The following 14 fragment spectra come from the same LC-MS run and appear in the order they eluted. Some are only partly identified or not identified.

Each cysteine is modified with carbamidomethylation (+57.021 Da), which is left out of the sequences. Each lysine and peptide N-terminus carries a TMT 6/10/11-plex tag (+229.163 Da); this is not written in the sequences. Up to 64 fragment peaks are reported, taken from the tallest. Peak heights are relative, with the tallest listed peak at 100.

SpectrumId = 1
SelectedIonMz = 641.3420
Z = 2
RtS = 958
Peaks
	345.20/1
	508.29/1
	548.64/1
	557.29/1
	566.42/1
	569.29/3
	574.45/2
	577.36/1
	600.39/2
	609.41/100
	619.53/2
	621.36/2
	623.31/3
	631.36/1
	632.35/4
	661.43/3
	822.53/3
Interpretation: DM(ox)ESPTK (90%)
Molecular formula: C48[13C]8H94N10[15N]2O19S
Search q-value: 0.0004
Species: Homo sapiens
Order not fixed by the main ion series: D1-E3, P5-K7
Interpreted peaks: 574.45 -> y3; 621.36 -> b3; 632.35 -> p-H2O 2+; 661.43 -> y4

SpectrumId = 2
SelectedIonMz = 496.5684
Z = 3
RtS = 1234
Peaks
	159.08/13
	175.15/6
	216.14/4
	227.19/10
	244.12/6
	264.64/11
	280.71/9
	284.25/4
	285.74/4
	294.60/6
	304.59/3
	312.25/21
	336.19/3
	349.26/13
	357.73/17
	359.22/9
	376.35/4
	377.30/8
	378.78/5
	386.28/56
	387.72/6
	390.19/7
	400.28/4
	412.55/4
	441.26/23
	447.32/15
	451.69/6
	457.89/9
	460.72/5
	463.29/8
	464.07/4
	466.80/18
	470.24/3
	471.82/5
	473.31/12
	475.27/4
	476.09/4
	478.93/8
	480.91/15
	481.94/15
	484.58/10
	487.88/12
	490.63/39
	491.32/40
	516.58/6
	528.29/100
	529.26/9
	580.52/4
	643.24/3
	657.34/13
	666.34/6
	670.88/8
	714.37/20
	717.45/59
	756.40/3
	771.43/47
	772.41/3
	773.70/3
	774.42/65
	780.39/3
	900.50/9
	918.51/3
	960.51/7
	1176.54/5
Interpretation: CTPEGWSEHR (99%)
Molecular formula: C60[13C]4H95N18[15N]O20S
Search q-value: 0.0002
Species: Homo sapiens
Order not fixed by the main ion series: none
Interpreted peaks: 159.08 -> W immonium; 175.15 -> y1; 264.64 -> y4 2+; 312.25 -> y2; 357.73 -> y5 2+; 359.22 -> b4 2+; 377.30 -> y6-H2O 2+; 378.78 -> b5-H2O 2+; 386.28 -> y6 2+; 387.72 -> b5 2+; 390.19 -> b1; 441.26 -> y3; 463.29 -> a2; 471.82 -> b6-H2O 2+; 473.31 -> b2-H2O; 480.91 -> b6 2+; 490.63 -> p-H2O 3+; 491.32 -> b2; 528.29 -> y4; 529.26 -> y4 iso1; 657.34 -> b9 2+; 714.37 -> y5; 717.45 -> b4; 756.40 -> b5-H2O; 771.43 -> y6; 772.41 -> y6 iso1; 774.42 -> b5; 900.50 -> y7; 960.51 -> b6; 1176.54 -> b8

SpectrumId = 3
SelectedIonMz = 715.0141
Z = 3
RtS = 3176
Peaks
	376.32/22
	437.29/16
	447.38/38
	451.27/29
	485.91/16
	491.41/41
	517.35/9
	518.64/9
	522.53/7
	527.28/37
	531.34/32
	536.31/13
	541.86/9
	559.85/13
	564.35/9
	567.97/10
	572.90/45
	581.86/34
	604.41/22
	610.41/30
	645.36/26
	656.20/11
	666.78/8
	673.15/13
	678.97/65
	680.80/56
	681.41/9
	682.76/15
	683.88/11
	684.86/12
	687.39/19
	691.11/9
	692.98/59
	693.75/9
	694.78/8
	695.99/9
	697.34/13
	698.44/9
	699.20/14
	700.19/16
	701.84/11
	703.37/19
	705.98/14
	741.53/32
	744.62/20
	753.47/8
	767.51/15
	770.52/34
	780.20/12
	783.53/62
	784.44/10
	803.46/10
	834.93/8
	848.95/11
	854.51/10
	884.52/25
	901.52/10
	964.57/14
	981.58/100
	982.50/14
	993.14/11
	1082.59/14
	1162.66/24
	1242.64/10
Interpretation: FINHCCTPNCYAK (99%)
Molecular formula: C87[13C]8H145N23[15N]2O25S3
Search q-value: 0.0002
Species: Homo sapiens
Order not fixed by the main ion series: F1-N3, P8-N9
Interpreted peaks: 376.32 -> y1; 447.38 -> y2; 451.27 -> b5 2+; 491.41 -> y6 2+; 522.53 -> b6-H2O 2+; 531.34 -> b6 2+; 541.86 -> y7 2+; 572.90 -> b7-H2O 2+; 581.86 -> b7 2+; 604.41 -> b3; 610.41 -> y3; 687.39 -> b9 2+; 701.84 -> y9 2+; 741.53 -> b4; 753.47 -> y4-NH3; 767.51 -> b10 2+; 770.52 -> y4; 848.95 -> b11 2+; 901.52 -> b5; 964.57 -> y6-NH3; 981.58 -> y6; 982.50 -> y6 iso1; 1082.59 -> y7; 1162.66 -> b7; 1242.64 -> y8

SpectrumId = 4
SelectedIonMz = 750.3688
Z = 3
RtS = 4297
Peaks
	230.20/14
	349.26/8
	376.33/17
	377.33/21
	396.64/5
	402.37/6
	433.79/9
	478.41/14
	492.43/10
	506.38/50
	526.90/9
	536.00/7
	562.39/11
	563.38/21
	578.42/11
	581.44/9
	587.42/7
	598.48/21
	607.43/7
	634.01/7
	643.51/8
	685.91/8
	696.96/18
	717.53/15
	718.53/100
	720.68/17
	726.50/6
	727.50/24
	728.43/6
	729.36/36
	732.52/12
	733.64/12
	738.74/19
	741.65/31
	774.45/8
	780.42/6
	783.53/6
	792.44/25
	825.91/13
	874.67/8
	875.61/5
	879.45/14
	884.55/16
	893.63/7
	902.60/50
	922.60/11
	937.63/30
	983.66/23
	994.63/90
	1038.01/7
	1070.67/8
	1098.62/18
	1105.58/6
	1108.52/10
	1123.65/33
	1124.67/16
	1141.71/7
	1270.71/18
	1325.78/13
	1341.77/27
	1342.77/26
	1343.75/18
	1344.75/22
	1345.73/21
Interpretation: ELDPSLVSANDSPSGM(ox)QTR (99%)
Molecular formula: C89[13C]4H154N25[15N]O36S
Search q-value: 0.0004
Species: Homo sapiens
Order not fixed by the main ion series: E1-D3, S5-L6, P13-T18
Interpreted peaks: 396.64 -> y7 2+; 536.00 -> b8 2+; 562.39 -> b9-H2O 2+; 581.44 -> y11-H2O 2+; 587.42 -> b3; 634.01 -> y12 2+; 685.91 -> b11 2+; 720.68 -> b12-H2O 2+; 729.36 -> b12 2+; 774.45 -> y7-H2O or y15-H2O 2+; 783.53 -> y15 2+; 792.44 -> y7; 879.45 -> y8; 884.55 -> b6; 983.66 -> b7; 994.63 -> y9; 1038.01 -> b18 2+; 1070.67 -> b8; 1108.52 -> y10; 1123.65 -> b9-H2O; 1124.67 -> b9-H2O iso1; 1141.71 -> b9

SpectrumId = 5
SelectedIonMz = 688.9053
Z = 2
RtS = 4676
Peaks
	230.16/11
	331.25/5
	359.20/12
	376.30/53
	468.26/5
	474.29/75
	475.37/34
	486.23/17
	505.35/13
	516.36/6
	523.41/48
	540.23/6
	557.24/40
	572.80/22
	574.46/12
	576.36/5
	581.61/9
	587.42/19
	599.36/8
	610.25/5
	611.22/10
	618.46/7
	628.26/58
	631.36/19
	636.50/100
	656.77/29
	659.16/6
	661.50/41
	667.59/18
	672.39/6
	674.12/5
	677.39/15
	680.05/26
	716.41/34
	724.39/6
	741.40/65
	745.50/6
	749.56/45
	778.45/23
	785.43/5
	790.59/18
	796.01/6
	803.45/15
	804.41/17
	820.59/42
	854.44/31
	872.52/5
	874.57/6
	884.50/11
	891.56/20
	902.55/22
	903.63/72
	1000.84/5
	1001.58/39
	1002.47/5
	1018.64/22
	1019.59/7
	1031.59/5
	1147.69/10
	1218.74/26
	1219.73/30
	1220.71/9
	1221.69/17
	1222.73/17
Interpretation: EDLESVVK (99%)
Molecular formula: C55[13C]8H107N11[15N]2O20
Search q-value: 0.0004
Species: Homo sapiens
Order not fixed by the main ion series: none
Interpreted peaks: 359.20 -> b1; 376.30 -> y1; 474.29 -> b2; 574.46 -> y3; 587.42 -> b3; 661.50 -> y4; 680.05 -> p-H2O 2+; 716.41 -> b4; 785.43 -> b5-H2O; 790.59 -> y5; 803.45 -> b5; 874.57 -> a6; 884.50 -> b6-H2O; 902.55 -> b6; 903.63 -> y6; 1001.58 -> b7; 1002.47 -> b7 iso1; 1018.64 -> y7; 1019.59 -> y7 iso1

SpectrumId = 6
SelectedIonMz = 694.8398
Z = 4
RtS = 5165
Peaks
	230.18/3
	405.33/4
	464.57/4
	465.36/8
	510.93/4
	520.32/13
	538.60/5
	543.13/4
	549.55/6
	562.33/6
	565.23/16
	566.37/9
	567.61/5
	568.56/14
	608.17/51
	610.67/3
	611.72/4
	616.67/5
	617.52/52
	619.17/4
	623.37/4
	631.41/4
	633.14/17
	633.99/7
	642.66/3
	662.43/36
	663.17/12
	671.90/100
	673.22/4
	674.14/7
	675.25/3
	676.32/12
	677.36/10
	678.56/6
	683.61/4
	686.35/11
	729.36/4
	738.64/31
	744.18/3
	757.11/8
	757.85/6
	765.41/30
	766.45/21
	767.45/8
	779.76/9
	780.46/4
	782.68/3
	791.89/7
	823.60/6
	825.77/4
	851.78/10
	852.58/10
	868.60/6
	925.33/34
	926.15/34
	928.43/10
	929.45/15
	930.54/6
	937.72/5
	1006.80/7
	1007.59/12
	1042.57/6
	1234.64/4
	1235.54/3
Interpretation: FVAEQVSHHPPVSGFYAECTER (99%)
Molecular formula: C121[13C]4H183N32[15N]O37S
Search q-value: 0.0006
Species: Homo sapiens
Order not fixed by the main ion series: F1-V6, S7-H9, P10-V12, S13-G14, A17-E18, T20-R22
Interpreted peaks: 405.33 -> y3; 520.32 -> b12 3+; 565.23 -> y4; 633.14 -> b9 2+; 676.32 -> b4 or y5-H2O; 757.11 -> y13 2+; 765.41 -> y6; 779.76 -> b12 2+; 851.78 -> b14 2+; 925.33 -> b15 2+; 928.43 -> y7; 937.72 -> y16 2+; 1006.80 -> b16 2+

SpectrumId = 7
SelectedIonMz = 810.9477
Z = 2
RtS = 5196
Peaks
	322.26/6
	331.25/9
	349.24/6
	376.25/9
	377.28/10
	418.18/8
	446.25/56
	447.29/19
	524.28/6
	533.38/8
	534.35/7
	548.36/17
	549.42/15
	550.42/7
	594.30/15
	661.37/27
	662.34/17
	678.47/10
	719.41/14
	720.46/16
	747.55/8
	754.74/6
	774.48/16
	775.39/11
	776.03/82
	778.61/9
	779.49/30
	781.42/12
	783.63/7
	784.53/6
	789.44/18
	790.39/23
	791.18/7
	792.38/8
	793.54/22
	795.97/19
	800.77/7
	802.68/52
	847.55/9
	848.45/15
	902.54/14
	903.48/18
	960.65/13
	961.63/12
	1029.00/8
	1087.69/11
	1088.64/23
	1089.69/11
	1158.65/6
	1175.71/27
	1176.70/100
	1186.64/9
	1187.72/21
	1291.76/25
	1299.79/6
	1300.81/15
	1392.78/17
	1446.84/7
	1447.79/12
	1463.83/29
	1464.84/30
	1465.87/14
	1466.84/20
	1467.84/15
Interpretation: TDSQLQGQVLFR (99%)
Molecular formula: C68[13C]4H118N19[15N]O22
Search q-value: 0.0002
Species: Homo sapiens
Order not fixed by the main ion series: G7-Q8
Interpreted peaks: 322.26 -> y2; 331.25 -> b1; 446.25 -> b2; 447.29 -> b2 iso1; 533.38 -> b3; 534.35 -> y4; 661.37 -> b4; 719.41 -> y6; 774.48 -> b5; 847.55 -> y7; 902.54 -> b6; 960.65 -> y8; 1087.69 -> b8; 1088.64 -> y9; 1089.69 -> y9 iso1; 1175.71 -> y10; 1186.64 -> b9; 1299.79 -> b10; 1446.84 -> b11

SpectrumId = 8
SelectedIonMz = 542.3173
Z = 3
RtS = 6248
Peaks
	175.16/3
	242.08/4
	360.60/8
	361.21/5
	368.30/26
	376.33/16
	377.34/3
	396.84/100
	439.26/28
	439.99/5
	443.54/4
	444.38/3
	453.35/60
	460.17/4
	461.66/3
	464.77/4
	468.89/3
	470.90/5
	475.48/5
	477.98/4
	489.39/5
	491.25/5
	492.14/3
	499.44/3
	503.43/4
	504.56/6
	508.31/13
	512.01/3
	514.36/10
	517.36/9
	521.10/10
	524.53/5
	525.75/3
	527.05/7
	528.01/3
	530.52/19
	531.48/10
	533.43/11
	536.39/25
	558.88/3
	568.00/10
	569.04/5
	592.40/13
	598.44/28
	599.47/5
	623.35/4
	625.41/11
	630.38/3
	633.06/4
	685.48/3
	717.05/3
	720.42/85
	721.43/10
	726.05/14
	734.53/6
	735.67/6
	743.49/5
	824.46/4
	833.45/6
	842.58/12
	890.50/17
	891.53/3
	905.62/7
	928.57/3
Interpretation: VGLVHGLPYVADR (99%)
Molecular formula: C72[13C]4H122N19[15N]O19
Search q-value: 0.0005
Species: Homo sapiens
Order not fixed by the main ion series: V1-L3, A11-D12
Interpreted peaks: 175.16 -> y1; 360.60 -> y6 2+; 361.21 -> y3; 368.30 -> b2-H2O or b5 2+; 376.33 -> y10 3+; 396.84 -> b6 2+; 453.35 -> b7 2+; 460.17 -> y4; 499.44 -> b3; 514.36 -> y9 2+; 536.39 -> p-H2O 3+; 598.44 -> b4; 599.47 -> b4 iso1; 623.35 -> y5; 633.06 -> b10 2+; 720.42 -> y6; 721.43 -> y6 iso1; 726.05 -> b12 2+; 833.45 -> y7; 890.50 -> y8; 891.53 -> y8 iso1; 905.62 -> b7

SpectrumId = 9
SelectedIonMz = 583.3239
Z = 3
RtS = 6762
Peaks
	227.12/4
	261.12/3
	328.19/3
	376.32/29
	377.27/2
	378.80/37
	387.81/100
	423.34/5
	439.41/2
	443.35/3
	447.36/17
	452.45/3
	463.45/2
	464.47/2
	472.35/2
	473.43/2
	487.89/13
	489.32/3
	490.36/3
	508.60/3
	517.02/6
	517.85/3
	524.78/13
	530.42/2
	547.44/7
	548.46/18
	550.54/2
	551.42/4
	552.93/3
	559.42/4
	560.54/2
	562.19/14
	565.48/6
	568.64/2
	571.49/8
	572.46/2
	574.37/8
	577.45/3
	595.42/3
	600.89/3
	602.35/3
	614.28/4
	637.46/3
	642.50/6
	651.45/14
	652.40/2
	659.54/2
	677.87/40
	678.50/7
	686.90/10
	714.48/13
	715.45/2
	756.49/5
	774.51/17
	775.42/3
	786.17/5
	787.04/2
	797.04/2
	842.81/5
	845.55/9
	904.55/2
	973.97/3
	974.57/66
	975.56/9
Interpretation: ELLEMEPETAK (99%)
Molecular formula: C71[13C]8H132N14[15N]2O25S
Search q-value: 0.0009
Species: Homo sapiens
Order not fixed by the main ion series: E1-L2, L3-E4, P7-E8
Interpreted peaks: 376.32 -> y1; 377.27 -> y1 iso1; 378.80 -> y5-H2O 2+; 387.81 -> y5 2+; 423.34 -> b5 2+; 447.36 -> y2; 452.45 -> y6 2+; 472.35 -> b2; 487.89 -> b6 2+; 530.42 -> y3-H2O; 548.46 -> y3; 600.89 -> b8 2+; 651.45 -> b9 2+; 677.87 -> b10-H2O 2+; 714.48 -> b4; 715.45 -> b4 iso1; 756.49 -> y5-H2O; 774.51 -> y5; 775.42 -> y5 iso1; 845.55 -> b5; 974.57 -> b6; 975.56 -> b6 iso1

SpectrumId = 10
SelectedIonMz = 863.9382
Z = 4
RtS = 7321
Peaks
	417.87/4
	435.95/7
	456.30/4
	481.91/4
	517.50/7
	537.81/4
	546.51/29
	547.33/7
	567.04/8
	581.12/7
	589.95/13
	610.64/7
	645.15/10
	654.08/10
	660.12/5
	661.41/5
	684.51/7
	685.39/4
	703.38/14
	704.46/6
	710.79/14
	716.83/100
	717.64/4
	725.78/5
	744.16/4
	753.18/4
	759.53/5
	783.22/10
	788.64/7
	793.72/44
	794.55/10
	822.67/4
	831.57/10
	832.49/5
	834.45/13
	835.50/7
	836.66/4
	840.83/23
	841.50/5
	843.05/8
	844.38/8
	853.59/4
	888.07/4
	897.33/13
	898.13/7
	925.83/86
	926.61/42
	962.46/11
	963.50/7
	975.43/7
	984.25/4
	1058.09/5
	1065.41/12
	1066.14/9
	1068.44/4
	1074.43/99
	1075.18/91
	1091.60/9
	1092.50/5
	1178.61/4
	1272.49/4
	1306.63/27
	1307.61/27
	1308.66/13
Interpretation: EAGTDMQESQPTVGLDDETPQLLGPTHK (99%)
Molecular formula: C141[13C]8H240N36[15N]2O53S
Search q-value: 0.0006
Species: Homo sapiens
Order not fixed by the main ion series: E1-D5, P11-V13, D17-K28
Interpreted peaks: 546.51 -> b8 2+; 589.95 -> b9 2+; 654.08 -> b10 2+; 703.38 -> b5; 704.46 -> b5 iso1; 716.83 -> y18 3+; 783.22 -> y12 2+; 834.45 -> b6; 835.50 -> b6 iso1; 840.83 -> y13 2+; 897.33 -> y14 2+; 925.83 -> y15 2+; 962.46 -> b7; 963.50 -> b7 iso1; 1074.43 -> y18 2+; 1091.60 -> b8; 1092.50 -> b8 iso1; 1178.61 -> b9; 1306.63 -> b10; 1307.61 -> b10 iso1

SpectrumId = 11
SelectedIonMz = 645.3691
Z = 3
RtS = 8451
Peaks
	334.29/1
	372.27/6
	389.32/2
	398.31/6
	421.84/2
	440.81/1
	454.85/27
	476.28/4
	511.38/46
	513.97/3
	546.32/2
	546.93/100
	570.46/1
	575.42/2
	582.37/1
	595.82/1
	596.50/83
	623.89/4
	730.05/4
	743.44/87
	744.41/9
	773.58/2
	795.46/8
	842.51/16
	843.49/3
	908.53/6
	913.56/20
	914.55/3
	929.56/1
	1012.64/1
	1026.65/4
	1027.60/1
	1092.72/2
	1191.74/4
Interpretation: EPPGGQLLAVPAVSVDR (99%)
Molecular formula: C83[13C]4H145N22[15N]O26
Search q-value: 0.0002
Species: Homo sapiens
Order not fixed by the main ion series: E1-Q6, P11-V13, S14-R17
Interpreted peaks: 398.31 -> b6 2+; 454.85 -> b7 2+; 476.28 -> y4; 511.38 -> b8 2+; 513.97 -> y10 2+; 546.93 -> b9 2+; 596.50 -> b10 2+; 730.05 -> b13 2+; 743.44 -> y7; 744.41 -> y7 iso1; 795.46 -> b6; 842.51 -> y8; 843.49 -> y8 iso1; 908.53 -> b7; 913.56 -> y9; 914.55 -> y9 iso1; 1026.65 -> y10; 1027.60 -> y10 iso1; 1092.72 -> b9; 1191.74 -> b10

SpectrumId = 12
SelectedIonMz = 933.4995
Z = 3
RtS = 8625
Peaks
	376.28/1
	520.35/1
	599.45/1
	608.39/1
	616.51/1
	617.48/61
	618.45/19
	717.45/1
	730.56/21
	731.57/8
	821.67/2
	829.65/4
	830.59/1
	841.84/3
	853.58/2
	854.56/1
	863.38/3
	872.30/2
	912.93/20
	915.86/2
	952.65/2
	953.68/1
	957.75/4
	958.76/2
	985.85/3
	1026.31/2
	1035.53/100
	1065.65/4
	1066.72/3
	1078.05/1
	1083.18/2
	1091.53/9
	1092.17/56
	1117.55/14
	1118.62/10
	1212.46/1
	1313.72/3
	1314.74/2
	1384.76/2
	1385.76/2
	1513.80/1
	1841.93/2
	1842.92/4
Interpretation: ADSDVADDVPVAQETVQVIPGSK (99%)
Molecular formula: C115[13C]8H202N28[15N]2O43
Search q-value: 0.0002
Species: Homo sapiens
Order not fixed by the main ion series: A1-V5, A6-V9, P10-V11, Q13-V16, P20-K23
Interpreted peaks: 617.48 -> y4; 717.45 -> b5; 730.56 -> y5; 731.57 -> y5 iso1; 829.65 -> y6; 830.59 -> y6 iso1; 841.84 -> y14 2+; 912.93 -> b16-H2O 2+ or b16-NH3 2+; 957.75 -> y7; 958.76 -> y7 iso1; 985.85 -> b17 2+; 1026.31 -> b18-H2O 2+; 1091.53 -> y19 2+ or b19 2+; 1117.55 -> b9; 1118.62 -> b9 iso1; 1313.72 -> b11; 1314.74 -> b11 iso1; 1384.76 -> b12; 1385.76 -> b12 iso1; 1841.93 -> b16

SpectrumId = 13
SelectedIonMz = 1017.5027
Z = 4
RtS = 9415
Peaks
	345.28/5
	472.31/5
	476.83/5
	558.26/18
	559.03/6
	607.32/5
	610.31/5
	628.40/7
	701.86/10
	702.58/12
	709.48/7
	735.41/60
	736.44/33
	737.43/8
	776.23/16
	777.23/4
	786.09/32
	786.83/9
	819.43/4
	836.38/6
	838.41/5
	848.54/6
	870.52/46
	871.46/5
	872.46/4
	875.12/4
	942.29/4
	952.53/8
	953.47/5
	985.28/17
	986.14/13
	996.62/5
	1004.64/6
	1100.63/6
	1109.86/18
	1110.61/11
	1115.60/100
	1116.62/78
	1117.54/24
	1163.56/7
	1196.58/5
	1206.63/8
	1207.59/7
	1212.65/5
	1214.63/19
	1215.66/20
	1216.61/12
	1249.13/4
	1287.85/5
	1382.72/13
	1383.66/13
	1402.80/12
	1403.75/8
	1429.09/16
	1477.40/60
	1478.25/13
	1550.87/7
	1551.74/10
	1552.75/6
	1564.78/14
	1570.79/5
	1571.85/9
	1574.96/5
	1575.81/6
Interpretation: DPPAVENYPPPPAPAPTDGSEPAPAPVADGDIPSQFTR (90%)
Molecular formula: C179[13C]4H273N44[15N]O60
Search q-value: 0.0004
Species: Homo sapiens
Order not fixed by the main ion series: P2-A4, P10-A13, P14-S20, E21-A23, P24-A25, P26-V27, A28-D31, P33-R38
Interpreted peaks: 345.28 -> b1; 610.31 -> b4; 701.86 -> y13 2+; 709.48 -> b5; 735.41 -> y6; 736.44 -> y6 iso1; 786.09 -> y15 2+; 838.41 -> b6; 848.54 -> y7; 952.53 -> b7; 953.47 -> b7 iso1; 1100.63 -> b20 2+; 1115.60 -> b8; 1116.62 -> b8 iso1; 1206.63 -> y11; 1212.65 -> b9; 1249.13 -> b23 2+; 1402.80 -> y13; 1403.75 -> y13 iso1; 1570.79 -> y15; 1574.96 -> b13; 1575.81 -> b13 iso1

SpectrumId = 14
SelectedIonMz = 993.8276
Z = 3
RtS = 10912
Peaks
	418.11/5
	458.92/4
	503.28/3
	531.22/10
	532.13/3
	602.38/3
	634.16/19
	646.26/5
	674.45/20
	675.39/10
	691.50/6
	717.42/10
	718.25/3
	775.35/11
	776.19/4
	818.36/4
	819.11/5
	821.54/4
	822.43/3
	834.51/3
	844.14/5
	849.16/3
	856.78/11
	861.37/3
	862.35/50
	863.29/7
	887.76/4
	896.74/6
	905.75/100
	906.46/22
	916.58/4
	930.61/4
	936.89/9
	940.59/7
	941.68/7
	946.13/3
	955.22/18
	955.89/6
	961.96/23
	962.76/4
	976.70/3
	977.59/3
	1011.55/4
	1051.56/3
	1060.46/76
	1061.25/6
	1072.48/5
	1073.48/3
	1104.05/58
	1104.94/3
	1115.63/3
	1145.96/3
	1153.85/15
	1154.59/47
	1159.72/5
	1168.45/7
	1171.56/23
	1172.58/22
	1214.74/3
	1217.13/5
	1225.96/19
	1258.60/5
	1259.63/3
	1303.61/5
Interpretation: VVQGDLVCLDEDIDDENFPNSK (60%)
Interpreted peaks: 674.45 -> y4; 675.39 -> y4 iso1; 821.54 -> y5; 1153.85 -> b18 2+

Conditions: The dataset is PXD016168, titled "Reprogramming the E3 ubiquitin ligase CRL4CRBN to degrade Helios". The sample analysed here came from Homo sapiens. The sample: run type: fraction series; strain: Jurkat; material: cells; health: T-cell acute lymphoblastic leukemia cell line; time: 4 hours; tmt channels: vehicle (DMSO) x3, ALV1 1 µM, ALV2 1 µM; fraction: 22. The protein sample was treated with trypsin for digestion. Tandem mass spectra were obtained on Orbitrap Fusion Lumos by means of CID fragmentation. Fragment tolerance: 0.5 m/z.